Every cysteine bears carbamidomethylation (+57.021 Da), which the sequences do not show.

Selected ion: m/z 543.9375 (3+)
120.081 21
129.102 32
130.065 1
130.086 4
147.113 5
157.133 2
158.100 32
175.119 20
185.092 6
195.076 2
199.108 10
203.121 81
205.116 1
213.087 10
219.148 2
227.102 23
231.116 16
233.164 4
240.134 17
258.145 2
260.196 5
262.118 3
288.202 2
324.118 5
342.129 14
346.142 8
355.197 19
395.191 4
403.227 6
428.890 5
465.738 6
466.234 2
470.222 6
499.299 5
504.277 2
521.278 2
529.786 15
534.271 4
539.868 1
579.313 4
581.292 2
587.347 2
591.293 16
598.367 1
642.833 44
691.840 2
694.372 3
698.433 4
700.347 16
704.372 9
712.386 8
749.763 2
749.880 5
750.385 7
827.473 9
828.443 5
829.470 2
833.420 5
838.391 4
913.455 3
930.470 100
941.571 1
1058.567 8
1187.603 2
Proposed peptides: {"MVDPEKPQ(+0.98)LGMIDR": 0.99}
PTMs: deamidation on Q8 | Chemical formula: C69H116N18O23S2 | Precursor error: +0.3 ppm | Explained intensity: 71% | Bonds covered: 12 of 13 | Organism: Homo sapiens | Measured neutral mass: 1628.791 Da | Order not shown by the fragments: I12-D13
Interpreted peaks: 175.119 is y(1) +R | 403.227 is y(3) +ID | 534.271 is y(4) +M | 591.293 is y(5) +G | 704.372 is y(6) +L | 833.420 is y(7) +Q(+0.98) | 930.470 is y(8) +P | 465.738 is y(8)^2+ | 1058.567 is y(9) +K | 529.786 is y(9)^2+ | 1187.603 is y(10) +E | 642.833 is y(11)^2+ +P | 428.890 is y(11)^3+ | 749.880 is y(13)^2+ +VD | 231.116 is b(2) +MV | 346.142 is b(3) +D | 521.278 is y(9)-NH3^2+ | 691.840 is y(12)-NH3^2+ | 203.121 is a(2) | 185.092 is DP-CO internal | 199.108 is PE-CO internal | 213.087 is DP internal | 227.102 is PE internal | 240.134 is EK-H2O internal | 258.145 is EK internal | 324.118 is DPE-H2O internal | 342.129 is DPE internal | 355.197 is PEK internal | 470.222 is DPEK internal | 581.292 is PEKPQ(+0.98) internal | 694.372 is PEKPQ(+0.98)L internal | 750.385 is y(13)^2+ iso1

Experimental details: Sampled organism(s): Homo sapiens. Protease for the digest: trypsin. Frag. method: HCD.